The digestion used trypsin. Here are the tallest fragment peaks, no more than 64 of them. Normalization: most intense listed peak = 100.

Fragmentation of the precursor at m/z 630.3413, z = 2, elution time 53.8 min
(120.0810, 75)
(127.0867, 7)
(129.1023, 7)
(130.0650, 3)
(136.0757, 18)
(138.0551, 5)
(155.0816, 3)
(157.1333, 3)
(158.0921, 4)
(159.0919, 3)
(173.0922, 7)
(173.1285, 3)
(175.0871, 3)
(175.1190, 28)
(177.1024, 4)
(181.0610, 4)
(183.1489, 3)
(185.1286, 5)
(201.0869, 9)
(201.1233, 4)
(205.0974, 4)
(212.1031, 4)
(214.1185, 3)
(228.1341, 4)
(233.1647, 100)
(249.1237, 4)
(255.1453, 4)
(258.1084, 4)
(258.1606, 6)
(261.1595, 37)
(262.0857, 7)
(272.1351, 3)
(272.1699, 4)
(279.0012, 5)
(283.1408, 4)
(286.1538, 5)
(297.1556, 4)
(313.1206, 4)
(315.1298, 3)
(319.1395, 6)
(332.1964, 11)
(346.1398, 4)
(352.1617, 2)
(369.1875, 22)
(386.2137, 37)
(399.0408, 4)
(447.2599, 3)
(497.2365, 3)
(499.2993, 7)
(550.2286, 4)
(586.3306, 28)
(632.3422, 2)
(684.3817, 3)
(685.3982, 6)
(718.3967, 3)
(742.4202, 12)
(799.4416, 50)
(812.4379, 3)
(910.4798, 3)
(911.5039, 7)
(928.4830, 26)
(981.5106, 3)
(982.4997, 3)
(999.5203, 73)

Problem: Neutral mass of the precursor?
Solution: 1258.668 Da, the result of (m/z minus 1.00728) times 2.

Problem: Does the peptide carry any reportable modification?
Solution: None to report.

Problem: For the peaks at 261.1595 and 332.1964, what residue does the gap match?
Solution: Here the gap is 71.0369, a match for alanine (A) with its residue mass of 71.0371.

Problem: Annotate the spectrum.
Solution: y1 at 175.1190, y3 at 386.2137, y4 at 499.2993, y5 at 586.3306, y6 at 685.3982, y7 at 742.4202, y8 at 799.4416, y9 at 928.4830, y10 at 999.5203, b2 at 261.1595, b3 at 332.1964, y1-NH3 at 158.0921, y2-NH3 at 272.1351, y3-NH3 at 369.1875, y9-H2O at 910.4798, y10-H2O at 981.5106, y10-NH3 at 982.4997, a2 at 233.1647, int IA-CO at 157.1333, int AE-CO at 173.0922, int SI-CO at 173.1285, int IA at 185.1286, int AE at 201.0869, int SI at 201.1233, int PN at 212.1031, int GGV at 214.1185, int AEG at 258.1084, int AEGG at 315.1298, F immonium at 120.0810

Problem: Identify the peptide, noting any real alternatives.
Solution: FIAEGGVSIPNR
Confidence in the match: near certain

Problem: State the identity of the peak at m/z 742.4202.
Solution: You are looking at y7 at m/z 742.4202, which corresponds to the last 7 residues (GVSIPNR), charge 1+.

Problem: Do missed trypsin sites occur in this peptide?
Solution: The peptide contains none.

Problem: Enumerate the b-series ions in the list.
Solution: b2 and b3.

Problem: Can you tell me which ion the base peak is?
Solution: m/z 233.1647 is assigned as a2, that is, the first 2 residues (FI), charge 1+, minus CO.